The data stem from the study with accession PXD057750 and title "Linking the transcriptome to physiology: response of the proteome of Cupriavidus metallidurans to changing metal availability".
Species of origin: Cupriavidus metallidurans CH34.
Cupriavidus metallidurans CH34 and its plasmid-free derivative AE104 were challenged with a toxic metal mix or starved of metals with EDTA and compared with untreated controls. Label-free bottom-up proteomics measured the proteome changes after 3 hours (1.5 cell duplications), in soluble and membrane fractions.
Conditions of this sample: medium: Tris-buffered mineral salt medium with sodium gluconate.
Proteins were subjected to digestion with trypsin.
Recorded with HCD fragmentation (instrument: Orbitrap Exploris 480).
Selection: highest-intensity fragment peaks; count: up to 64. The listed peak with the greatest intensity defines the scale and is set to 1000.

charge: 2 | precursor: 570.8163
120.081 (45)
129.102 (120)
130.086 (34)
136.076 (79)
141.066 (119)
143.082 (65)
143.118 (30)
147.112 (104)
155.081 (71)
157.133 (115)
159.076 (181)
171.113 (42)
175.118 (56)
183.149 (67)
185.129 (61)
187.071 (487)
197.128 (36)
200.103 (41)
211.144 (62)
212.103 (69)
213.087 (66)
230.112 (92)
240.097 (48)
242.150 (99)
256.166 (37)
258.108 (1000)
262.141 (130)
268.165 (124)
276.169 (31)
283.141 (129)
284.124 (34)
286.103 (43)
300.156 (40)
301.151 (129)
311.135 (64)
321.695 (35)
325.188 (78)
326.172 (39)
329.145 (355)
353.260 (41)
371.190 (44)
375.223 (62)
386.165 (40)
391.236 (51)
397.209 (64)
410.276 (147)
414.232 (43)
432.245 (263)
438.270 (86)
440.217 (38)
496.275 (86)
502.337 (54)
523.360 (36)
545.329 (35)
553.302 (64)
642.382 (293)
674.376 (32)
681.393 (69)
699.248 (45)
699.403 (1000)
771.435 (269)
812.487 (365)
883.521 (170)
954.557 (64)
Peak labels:
ion	m/z
y_1 +K	147.112
y_2 +D	262.141
y_3 +L	375.223
y_4 +G	432.245
y_5 +L	545.329
y_6 +P	642.382
y_6(2+)	321.695
y_7 +G	699.403
y_8 +I	812.487
y_9 +A	883.521
y_10 +A	954.557
b_2 +AD	187.071
b_3 +A	258.108
b_4 +A	329.145
y_1-H2O	129.102
y_1-NH3	130.086
y_4-H2O	414.232
y_7-H2O	681.393
b_3-H2O	240.097
b_4-H2O	311.135
a_2	159.076
a_3	230.112
a_4	301.151
AA internal	143.082
IG-CO internal	143.118
GP internal	155.081
AI-CO internal	157.133
IG internal	171.113
PL-CO internal	183.149
AI internal	185.129
PL internal	211.144
AIG internal	242.150
AAI internal	256.166
IGP internal	268.165
GPLG internal	325.188
DAAI internal	371.190
PLGLD internal	496.275
Assignment: ADAAIGPLGLDK (confidence 99%)
Mods: none
Monoisotopic mass: 1139.6186 Da
Precursor error: -0.5 ppm
Bond coverage: 10 of 11
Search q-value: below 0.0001
Protein match: Transcriptional regulator, PadR-like family (Rmet_3673, Q1LH31)
Protein positions: 109-120
Taxon: Cupriavidus metallidurans
Neutral mass: 1139.618 Da
Order taken from the database: A1-D2